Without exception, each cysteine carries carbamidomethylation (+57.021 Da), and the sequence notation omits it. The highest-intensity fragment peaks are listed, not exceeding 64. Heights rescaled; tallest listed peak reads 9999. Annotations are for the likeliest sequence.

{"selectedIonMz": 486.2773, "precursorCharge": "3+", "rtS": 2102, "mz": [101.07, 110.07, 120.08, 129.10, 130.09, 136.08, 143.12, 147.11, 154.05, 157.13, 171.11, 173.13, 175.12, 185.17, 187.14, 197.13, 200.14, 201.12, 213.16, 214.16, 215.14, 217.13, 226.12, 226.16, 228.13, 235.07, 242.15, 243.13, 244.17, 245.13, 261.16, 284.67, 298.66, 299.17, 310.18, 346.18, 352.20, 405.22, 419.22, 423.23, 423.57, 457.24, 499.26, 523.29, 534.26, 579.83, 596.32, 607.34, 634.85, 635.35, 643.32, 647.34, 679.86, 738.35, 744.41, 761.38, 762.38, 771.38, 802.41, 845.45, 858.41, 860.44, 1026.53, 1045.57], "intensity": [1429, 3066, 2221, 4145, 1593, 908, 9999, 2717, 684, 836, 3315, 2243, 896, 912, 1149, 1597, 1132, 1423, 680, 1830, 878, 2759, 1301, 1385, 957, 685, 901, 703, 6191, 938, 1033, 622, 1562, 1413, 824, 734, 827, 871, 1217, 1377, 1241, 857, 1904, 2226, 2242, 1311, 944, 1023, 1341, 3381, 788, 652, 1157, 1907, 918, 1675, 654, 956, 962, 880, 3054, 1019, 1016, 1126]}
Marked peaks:
- y(1) +K, 147.11
- y(2) +P, 244.17
- y(5) +SYL, 607.34
- y(6) +H, 744.41
- y(7) +T, 845.45
- y(7)²⁺, 423.23
- y(9) +SL, 1045.57
- y(9)²⁺, 523.29
- y(10)²⁺ +L, 579.83
- b(2) +AV, 171.11
- b(3) +Q, 299.17
- y(1)-H2O, 129.10
- y(1)-NH3, 130.09
- y(2)-H2O, 226.16
- y(11)-H2O²⁺, 634.85
- y(11)-NH3²⁺, 635.35
- a(2), 143.12
- internal LS-CO, 173.13
- internal LT-CO, 187.14
- internal LT-H2O, 197.13
- internal VQ-CO, 200.14
- internal LS, 201.12
- internal QL-CO, 214.16
- internal LT, 215.14
- internal VQ, 228.13
- internal QL, 242.15
- internal LTH, 352.20
- Q immonium, 101.07
- H immonium, 110.07
- Y immonium, 136.08
Shortlist:
1) AVQLSLTHSYLPK (confidence 0.99)
Modified residues: none; Formula: C67H109N17O19; Calculated mass: 1455.8086 Da; Share of listed intensity explained: 61%; Cleavages seen: 8 of 12; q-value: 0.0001; Taxon: Psylliodes chrysocephalus; Neutral mass: 1455.810 Da

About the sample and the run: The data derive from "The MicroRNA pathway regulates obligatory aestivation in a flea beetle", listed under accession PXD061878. The sample was sourced from Psylliodes chrysocephalus. Conditions of this sample: material: whole body, adult females (pool of 4). Protein cleavage by trypsin. For these measurements the instrument was Q Exactive and fragmentation was done by HCD.